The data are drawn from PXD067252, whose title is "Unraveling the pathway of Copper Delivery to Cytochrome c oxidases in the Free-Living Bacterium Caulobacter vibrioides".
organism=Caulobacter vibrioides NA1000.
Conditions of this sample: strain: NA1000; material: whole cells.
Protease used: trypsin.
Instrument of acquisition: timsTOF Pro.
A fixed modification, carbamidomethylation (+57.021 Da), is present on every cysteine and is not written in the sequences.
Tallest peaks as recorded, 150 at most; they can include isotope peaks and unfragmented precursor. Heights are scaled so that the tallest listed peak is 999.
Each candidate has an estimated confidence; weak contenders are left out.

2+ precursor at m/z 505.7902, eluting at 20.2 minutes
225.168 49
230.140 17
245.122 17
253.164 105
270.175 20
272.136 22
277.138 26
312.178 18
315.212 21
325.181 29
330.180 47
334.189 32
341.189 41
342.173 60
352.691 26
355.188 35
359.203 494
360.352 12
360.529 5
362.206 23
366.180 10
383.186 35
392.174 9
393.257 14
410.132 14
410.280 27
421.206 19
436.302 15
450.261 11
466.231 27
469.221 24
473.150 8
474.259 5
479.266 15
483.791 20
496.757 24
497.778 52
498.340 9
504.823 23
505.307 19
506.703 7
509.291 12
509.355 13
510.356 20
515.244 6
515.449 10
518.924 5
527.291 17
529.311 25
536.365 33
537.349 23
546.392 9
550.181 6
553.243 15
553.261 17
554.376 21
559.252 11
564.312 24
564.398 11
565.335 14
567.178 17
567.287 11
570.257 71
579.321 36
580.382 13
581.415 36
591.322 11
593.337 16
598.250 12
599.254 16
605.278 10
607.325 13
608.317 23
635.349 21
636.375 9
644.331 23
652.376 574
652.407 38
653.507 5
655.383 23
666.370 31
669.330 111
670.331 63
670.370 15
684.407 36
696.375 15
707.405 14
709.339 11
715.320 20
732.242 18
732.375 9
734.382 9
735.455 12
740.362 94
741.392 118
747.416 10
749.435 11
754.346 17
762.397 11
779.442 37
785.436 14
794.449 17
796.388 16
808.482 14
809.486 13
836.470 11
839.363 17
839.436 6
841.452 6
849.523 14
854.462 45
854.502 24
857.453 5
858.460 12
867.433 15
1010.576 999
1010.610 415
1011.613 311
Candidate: RLPAVDPSR (99%)
Mass error: -1.0 ppm; Share of listed intensity explained: 48%; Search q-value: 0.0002; Source protein: Na(+)/H(+) antiporter NhaA (nhaA, Q9AAZ2); Taxon: Caulobacter vibrioides; Order not fixed by the main ion series: A4-V5
Fragment ions: 359.203: y3+ | 644.331: y6+ | 741.392: y7+ | 854.462: y8+ | 537.349: b5+ | 652.376: b6+ | 749.435: b7+ | 836.470: b8+ | 245.122: y2-NH3+ | 341.189: y3-H2O+ | 342.173: y3-NH3+ | 253.164: b2-NH3+ | 635.349: b6-NH3+ | 509.355: a5+ | 1010.576: prec+